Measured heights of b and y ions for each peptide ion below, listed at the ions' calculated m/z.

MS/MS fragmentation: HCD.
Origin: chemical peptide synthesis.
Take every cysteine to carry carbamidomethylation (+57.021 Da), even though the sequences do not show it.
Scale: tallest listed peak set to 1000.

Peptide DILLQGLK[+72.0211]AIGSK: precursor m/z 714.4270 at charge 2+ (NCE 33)
147.113 76 (y1)
229.118 1000 (b2)
234.145 52 (y2)
291.166 340 (y3)
342.202 654 (b3)
404.250 194 (y4)
455.286 89 (b4)
475.287 290 (y5)
487.287 49 (y9^2)
543.830 24 (y10^2)
583.345 18 (b5)
640.366 41 (b6)
675.404 183 (y6)
788.488 100 (y7)
845.509 743 (y8)
953.567 14 (b8)
973.568 471 (y9)
1086.652 352 (y10)
1199.736 111 (y11)

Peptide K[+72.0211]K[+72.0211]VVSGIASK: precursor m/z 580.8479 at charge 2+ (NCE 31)
147.113 265 (y1)
234.145 351 (y2)
305.182 327 (y3)
331.198 21 (y7^2)
372.219 6 (b6^2)
401.239 878 (b2)
418.266 20 (y4)
428.761 6 (b7^2)
475.287 125 (y5)
480.790 25 (y9^2)
500.308 360 (b3)
507.795 7 (b9^2)
562.320 416 (y6)
599.376 48 (b4)
661.388 491 (y7)
686.408 38 (b5)
743.430 79 (b6)
760.456 1000 (y8)
856.514 15 (b7)
927.551 17 (b8)
960.572 210 (y9)

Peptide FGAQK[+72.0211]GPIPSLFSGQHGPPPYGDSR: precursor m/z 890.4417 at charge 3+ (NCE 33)
175.119 77 (y1)
205.097 238 (b2)
262.151 542 (y2)
276.134 191 (b3)
377.178 25 (y3)
404.193 190 (b4)
434.199 69 (y4)
444.714 21 (y8^2)
541.754 65 (y10^2)
597.263 14 (y5)
604.309 123 (b5)
634.294 15 (y12^2)
661.330 47 (b6)
677.810 30 (y13^2)
694.315 90 (y6)
751.345 54 (y14^2)
791.368 160 (y7)
807.887 53 (y15^2)
851.403 48 (y16^2)
871.467 36 (b8)
888.421 371 (y8)
899.929 1000 (y17^2)
945.442 553 (y9)
956.471 31 (y18^2)
1004.997 188 (y19^2)
1033.508 335 (y20^2)
1082.501 189 (y10)
1133.566 113 (y21^2)
1168.636 15 (b11)
1210.560 26 (y11)
1267.581 85 (y12)
1354.613 131 (y13)
1501.682 110 (y14)
1614.766 22 (y15)
1701.798 23 (y16)
1798.851 157 (y17)

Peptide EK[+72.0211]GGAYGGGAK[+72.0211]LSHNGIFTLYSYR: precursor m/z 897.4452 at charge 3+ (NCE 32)
175.119 1000 (y1)
330.166 209 (b2)
338.182 190 (y2)
387.187 22 (b3)
560.295 45 (y9^2)
588.278 497 (y4)
678.309 26 (b6)
701.362 201 (y5)
729.355 171 (b14^2)
729.362 171 (y12^2)
735.331 54 (b7)
786.376 80 (b15^2)
849.374 89 (b9)
871.429 32 (b17^2)
885.962 64 (y14^2)
921.481 256 (y15^2)
949.992 32 (y16^2)
978.502 116 (y17^2)
1007.013 538 (y18^2)
1088.545 488 (y19^2)
1119.583 348 (y9)
1120.527 94 (b11)
1124.063 448 (y20^2)
1181.085 410 (y22^2)
1233.611 50 (b12)
1233.626 50 (y10)
1370.685 156 (y11)
1457.702 70 (b14)
1457.717 70 (y12)

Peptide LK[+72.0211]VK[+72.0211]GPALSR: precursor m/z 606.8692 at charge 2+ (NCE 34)
175.119 105 (y1)
262.151 48 (y2)
314.207 506 (b2)
375.235 26 (y3)
400.735 19 (y7^2)
413.276 147 (b3)
446.272 11 (y4)
450.269 27 (y8^2)
543.325 147 (y5)
550.327 60 (y9^2)
600.346 564 (y6)
613.392 19 (b4)
800.462 690 (y7)
899.531 1000 (y8)
1099.647 45 (y9)

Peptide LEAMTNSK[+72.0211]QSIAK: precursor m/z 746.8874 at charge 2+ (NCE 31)
147.113 460 (y1)
218.150 329 (y2)
243.134 1000 (b2)
314.171 698 (b3)
331.234 105 (y3)
418.266 155 (y4)
445.212 67 (b4)
474.229 40 (b8^2)
524.785 9 (y9^2)
538.258 91 (b9^2)
546.325 203 (y5)
590.306 31 (y10^2)
625.824 56 (y11^2)
673.835 15 (b12^2)
833.473 215 (y7)
947.450 18 (b8)
947.516 355 (y8)
1048.563 546 (y9)
1179.604 226 (y10)
1250.641 420 (y11)
1379.683 3 (y12)